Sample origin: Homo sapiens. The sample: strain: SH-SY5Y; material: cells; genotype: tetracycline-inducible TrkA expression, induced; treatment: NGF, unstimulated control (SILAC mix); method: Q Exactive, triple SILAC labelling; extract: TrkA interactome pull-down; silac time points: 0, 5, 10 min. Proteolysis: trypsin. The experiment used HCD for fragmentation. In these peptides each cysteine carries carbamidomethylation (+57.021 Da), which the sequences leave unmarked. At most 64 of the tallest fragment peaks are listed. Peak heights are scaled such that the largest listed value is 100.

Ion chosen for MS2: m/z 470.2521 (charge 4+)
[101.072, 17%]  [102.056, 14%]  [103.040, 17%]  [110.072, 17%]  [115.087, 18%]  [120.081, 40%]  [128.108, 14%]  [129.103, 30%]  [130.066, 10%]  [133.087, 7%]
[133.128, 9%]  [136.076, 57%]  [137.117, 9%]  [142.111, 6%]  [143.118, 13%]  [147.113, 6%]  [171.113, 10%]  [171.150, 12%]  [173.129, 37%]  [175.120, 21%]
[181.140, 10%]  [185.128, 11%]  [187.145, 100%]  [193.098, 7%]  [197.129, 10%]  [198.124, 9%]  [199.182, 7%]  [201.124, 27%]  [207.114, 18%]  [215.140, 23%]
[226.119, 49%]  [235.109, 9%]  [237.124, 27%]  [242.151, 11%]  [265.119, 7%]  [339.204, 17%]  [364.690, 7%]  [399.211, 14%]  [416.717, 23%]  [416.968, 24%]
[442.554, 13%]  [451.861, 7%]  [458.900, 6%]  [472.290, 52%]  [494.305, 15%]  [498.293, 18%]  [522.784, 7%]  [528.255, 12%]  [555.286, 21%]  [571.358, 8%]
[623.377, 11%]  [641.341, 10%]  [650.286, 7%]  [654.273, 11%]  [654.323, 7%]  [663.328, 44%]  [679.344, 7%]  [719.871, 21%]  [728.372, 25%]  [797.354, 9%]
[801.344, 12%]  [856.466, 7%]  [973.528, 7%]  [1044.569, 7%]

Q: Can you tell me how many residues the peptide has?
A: It has 16 residues.

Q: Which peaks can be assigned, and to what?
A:
* 187.145 = a2
* 663.328 = y11^2
* 728.372 = y6
* 416.968 = y14^4+i
* 215.140 = b2
* 416.717 = y14^4
* 555.286 = y14^3
* 175.120 = y1
* 719.871 = y12^2
* 339.204 = internal LPQ
* 110.072 = imm(H)
* 101.072 = imm(Q)
* 102.056 = imm(E)
* 399.211 = y3
* 442.554 = y11^3
* 528.255 = y4
* 197.129 = b2-H2O
* 641.341 = y5
* 654.323 = y11-H2O^2
* 679.344 = internal PQLPNE
* 856.466 = y7
* 364.690 = y6^2

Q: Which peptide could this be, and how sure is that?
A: TLPQLPNEEKSLESHR
P(correct): 99%